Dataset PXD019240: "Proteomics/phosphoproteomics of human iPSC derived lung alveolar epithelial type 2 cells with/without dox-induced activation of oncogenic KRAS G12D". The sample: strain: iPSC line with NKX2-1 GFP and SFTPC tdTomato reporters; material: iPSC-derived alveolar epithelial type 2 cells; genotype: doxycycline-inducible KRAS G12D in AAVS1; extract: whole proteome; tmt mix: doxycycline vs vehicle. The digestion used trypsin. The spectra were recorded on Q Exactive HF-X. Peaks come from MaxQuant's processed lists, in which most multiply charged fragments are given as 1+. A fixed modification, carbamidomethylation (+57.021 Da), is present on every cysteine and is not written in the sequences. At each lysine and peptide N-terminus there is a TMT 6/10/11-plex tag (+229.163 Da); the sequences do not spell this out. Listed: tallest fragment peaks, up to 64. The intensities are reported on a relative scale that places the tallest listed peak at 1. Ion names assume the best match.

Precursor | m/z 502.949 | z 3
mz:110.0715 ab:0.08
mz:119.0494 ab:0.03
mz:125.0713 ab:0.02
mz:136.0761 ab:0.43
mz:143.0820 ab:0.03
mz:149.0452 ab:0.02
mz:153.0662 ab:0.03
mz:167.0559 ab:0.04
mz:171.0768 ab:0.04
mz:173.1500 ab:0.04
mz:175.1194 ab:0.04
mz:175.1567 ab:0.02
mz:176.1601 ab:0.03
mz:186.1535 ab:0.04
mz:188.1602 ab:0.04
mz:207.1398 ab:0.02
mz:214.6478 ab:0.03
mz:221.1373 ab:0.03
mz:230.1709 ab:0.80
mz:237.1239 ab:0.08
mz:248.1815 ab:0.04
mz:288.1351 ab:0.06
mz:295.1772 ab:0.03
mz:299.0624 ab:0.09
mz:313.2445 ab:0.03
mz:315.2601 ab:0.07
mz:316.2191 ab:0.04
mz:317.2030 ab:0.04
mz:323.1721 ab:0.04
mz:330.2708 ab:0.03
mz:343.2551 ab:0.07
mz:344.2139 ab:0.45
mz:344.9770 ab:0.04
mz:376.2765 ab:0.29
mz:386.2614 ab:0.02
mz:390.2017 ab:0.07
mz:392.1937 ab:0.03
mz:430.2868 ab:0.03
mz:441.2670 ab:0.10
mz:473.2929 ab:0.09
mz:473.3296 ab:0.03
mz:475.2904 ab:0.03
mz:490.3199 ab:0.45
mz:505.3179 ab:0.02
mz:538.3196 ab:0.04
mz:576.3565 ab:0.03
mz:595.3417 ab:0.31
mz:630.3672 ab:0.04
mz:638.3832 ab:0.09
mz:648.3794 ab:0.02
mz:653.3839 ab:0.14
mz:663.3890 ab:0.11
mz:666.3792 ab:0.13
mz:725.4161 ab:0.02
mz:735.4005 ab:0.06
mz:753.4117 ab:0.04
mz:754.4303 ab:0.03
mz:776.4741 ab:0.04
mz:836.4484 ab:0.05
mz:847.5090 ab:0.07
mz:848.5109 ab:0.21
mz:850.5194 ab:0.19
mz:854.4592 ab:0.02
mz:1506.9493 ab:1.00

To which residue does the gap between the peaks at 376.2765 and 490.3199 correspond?
gap=114.0434; residue=asparagine (N); residue mass=114.0429

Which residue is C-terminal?
The residue is lysine (K).

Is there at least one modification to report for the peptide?
None to report.

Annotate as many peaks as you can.
376.2765 y1 +K, 490.3199 y2 +N, 653.3839 y3 +Y, 754.4303 y4 +T, 344.2139 b1 +N, 441.2670 b2 +P, 538.3196 b3 +P, 595.3417 b4 +G, 666.3792 b5 +A, 753.4117 b6 +S, 854.4592 b7 +T, 473.2929 y2-NH3, 735.4005 b6-H2O, 836.4484 b7-H2O, 316.2191 a1, 638.3832 a5, 725.4161 a6, 323.1721 internal-PPGA, 136.0761 Imm-Y, 230.1709 cleaved tag

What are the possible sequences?
NPPGASTYNK (very high)

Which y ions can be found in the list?
y1, y2, y3 and y4.

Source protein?
Heterogeneous nuclear ribonucleoprotein U-like protein 1 (HNRNPUL1, Q9BUJ2), residues 722 to 731.

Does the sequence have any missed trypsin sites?
It has none.

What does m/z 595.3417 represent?
The ion at m/z 595.3417 is b4, corresponding to the first 4 residues (NPPG), charge 1+.